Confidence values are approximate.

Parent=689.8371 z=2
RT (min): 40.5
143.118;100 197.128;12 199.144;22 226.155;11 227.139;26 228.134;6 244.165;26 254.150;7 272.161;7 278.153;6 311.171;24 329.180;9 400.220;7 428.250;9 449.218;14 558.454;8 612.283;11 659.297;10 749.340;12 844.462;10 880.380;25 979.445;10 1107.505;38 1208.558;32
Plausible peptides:
* [Carbamidomethyl]-LTGAVMHYGNMK (confidence 0.85)
Chemical formula: C59H95N17O17S2 | Calculated mass: 1377.6533 Da | Error: +4.6 ppm | Backbone bonds with an ion: 9 of 11 | Residues the ladder does not order: G9-N10, M11-K12
Assignments: 143.118 -> a1, 228.134 -> int. GAV, 244.165 -> a2, 254.150 -> b2-H2O, 272.161 -> b2, 278.153 -> y2, 311.171 -> b3-H2O, 329.180 -> b3, 400.220 -> b4, 449.218 -> y4, 612.283 -> y5, 749.340 -> y6, 880.380 -> y7, 979.445 -> y8, 1107.505 -> y10, 1208.558 -> y11

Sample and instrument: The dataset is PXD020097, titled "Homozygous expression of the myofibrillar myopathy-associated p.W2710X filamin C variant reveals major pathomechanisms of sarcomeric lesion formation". Derived from Mus musculus. Enzyme: trypsin. Run on Q Exactive.